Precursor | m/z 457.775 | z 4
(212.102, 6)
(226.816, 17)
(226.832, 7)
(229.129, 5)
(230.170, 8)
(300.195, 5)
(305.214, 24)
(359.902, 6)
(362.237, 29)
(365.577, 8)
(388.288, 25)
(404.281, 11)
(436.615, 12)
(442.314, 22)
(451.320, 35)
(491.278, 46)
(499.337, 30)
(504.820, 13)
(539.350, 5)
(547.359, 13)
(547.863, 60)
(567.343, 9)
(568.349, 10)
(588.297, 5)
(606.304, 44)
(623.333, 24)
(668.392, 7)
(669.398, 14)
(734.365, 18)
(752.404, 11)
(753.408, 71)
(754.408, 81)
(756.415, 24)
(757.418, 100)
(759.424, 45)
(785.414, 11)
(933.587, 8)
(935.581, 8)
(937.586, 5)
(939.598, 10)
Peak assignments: 451.320: y1, 442.314: y2^2, 499.337: y3^2, 547.863: y4^2, 365.577: y4^3, 362.237: b1, 491.278: b2, 606.304: b3, 734.365: b4, 539.350: y4-NH3^2, 588.297: b3-H2O, 305.214: whole tag
Suggested sequence: (+304.21)-GEDQPNK(+304.21)K(+304.21) (prob. 99%)
Molecular formula: C61[13C]21H137N15[15N]6O24
Theoretical neutral mass: 1827.0672 Da
Matched intensity: 37%
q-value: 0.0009
Neutral mass: 1827.071 Da
Residues whose order the peaks leave open: none

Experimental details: Protein cleavage by trypsin. Mass spectrometer: Orbitrap Fusion Lumos.